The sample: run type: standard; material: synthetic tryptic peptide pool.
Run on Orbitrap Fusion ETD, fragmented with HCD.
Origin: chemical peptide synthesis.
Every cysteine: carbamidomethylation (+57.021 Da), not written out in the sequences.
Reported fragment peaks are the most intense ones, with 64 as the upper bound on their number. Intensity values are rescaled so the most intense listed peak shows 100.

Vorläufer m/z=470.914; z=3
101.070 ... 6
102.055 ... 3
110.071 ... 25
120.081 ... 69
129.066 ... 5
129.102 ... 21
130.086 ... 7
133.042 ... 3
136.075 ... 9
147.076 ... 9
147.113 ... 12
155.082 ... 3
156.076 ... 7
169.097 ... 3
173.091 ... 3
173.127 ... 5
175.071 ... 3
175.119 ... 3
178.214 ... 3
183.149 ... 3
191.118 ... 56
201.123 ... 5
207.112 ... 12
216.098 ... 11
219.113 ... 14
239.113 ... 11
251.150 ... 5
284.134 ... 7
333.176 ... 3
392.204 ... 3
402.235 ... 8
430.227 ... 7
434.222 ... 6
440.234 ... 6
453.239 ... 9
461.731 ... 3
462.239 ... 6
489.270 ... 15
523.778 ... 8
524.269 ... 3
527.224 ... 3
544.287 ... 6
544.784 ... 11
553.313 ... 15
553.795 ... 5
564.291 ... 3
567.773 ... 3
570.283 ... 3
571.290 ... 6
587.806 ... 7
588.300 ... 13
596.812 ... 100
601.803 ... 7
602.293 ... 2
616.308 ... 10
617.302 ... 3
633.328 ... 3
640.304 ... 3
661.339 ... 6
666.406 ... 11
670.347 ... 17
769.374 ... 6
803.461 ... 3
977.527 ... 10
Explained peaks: 147.076 y1 | 284.134 y2 | 440.234 y3 | 553.313 y4 | 666.406 y5 | 803.461 y6 | 402.235 y6^2+ | 977.527 y8 | 489.270 y8^2+ | 596.812 y10^2+ | 670.347 y11^2+ | 219.113 b2 | 564.291 b10^2+ | 129.066 y1-18 | 544.287 y9-18^2+ | 544.784 y9-17^2+ | 587.806 y10-18^2+ | 588.300 y10-17^2+ | 661.339 y11-18^2+ | 191.118 a2 | 175.071 int(SS) | 216.098 int(SQ) | 251.150 int(HL) | 101.070 immonium Q | 110.071 immonium H | 120.081 immonium F
Suggested sequence: AFSQSSHLLRHQ [99%]
Modifications: none; Intensity explained: 68%; Measured neutral mass: 1409.720 Da; Cleavage: one end was not made by the enzyme